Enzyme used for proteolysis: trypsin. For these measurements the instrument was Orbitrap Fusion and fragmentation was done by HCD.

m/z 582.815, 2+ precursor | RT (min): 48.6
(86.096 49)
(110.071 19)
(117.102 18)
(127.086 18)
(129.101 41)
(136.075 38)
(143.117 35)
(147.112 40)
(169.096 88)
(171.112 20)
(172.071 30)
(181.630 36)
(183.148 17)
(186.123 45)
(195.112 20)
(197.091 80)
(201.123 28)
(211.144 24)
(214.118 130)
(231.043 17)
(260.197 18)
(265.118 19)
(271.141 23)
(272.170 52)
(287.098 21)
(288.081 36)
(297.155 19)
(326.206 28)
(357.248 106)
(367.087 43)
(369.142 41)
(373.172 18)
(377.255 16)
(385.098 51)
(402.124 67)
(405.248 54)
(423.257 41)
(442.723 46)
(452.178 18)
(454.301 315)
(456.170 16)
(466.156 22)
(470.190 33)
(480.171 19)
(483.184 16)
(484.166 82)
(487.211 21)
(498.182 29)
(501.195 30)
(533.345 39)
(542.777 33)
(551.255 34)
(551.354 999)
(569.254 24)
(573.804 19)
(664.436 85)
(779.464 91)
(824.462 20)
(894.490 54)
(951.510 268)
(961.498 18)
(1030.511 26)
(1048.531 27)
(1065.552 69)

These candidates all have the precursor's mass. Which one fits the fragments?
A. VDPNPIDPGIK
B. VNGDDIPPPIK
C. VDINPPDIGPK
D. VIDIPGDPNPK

Answer: B

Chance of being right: 99%
Fragment annotation: {"immonium L/I": 86.096, "y1-H2O": 129.101, "y1": 147.112, "int(NG)": 172.071, "int(IP-CO)": 183.148, "a2": 186.123, "int(PP)": 195.112, "b2-NH3": 197.091, "int(IP)": 211.144, "b2": 214.118, "y2": 260.197, "b3": 271.141, "int(NGD)": 287.098, "int(GDD)": 288.081, "y3": 357.248, "b4-NH3": 369.142, "int(NGDD)": 402.124, "int(IPPP)": 405.248, "y4": 454.301, "b5-H2O": 483.184, "b5-NH3": 484.166, "b5": 501.195, "y5": 551.354, "precursor-H2O(2+)": 573.804, "y6": 664.436, "y7": 779.464, "y8": 894.490, "y9": 951.510, "y10-NH3": 1048.531, "y10": 1065.552}